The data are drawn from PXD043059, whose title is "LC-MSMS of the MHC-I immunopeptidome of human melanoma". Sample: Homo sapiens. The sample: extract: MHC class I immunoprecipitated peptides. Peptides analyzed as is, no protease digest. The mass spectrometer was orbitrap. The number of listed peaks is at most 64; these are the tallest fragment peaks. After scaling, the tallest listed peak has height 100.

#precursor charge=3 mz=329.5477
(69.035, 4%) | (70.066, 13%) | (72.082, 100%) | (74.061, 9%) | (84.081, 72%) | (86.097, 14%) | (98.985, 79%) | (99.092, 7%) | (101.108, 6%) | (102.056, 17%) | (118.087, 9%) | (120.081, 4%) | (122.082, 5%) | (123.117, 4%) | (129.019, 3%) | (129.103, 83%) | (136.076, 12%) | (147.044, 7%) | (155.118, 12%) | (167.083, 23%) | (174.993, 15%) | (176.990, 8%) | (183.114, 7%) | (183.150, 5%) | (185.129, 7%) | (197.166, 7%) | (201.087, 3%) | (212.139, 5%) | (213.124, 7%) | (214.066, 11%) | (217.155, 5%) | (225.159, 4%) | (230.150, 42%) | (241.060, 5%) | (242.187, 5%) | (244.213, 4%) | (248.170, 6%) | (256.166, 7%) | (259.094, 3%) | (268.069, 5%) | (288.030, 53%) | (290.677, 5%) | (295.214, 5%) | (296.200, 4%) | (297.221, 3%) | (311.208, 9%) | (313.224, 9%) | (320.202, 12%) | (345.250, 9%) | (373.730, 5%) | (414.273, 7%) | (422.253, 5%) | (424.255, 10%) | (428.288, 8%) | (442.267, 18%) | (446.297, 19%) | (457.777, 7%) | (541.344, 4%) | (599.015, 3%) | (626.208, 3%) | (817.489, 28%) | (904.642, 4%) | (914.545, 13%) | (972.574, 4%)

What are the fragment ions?
| m/z | ion |
|---|---|
| 118.087 | y(1) |
| 217.155 | y(2) |
| 345.250 | y(3) |
| 446.297 | y(4) |
| 242.187 | b(2) |
| 313.224 | b(3) |
| 442.267 | b(4) |
| 428.288 | y(4)-H2O |
| 225.159 | b(2)-NH3 |
| 295.214 | b(3)-H2O |
| 296.200 | b(3)-NH3 |
| 424.255 | b(4)-H2O |
| 213.124 | b(4)-NH3 2+ |
| 101.108 | a(1) |
| 414.273 | a(4) |
| 72.082 | imm V |
| 74.061 | imm T |
| 84.081 | imm K-NH3 |
| 86.097 | imm L/I |
| 102.056 | imm E |

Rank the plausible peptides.
KLAEVTKVV, 0.99

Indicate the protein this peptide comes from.
Ribonucleoside-diphosphate reductase large subunit (RRM1, P23921), residues 465 to 473.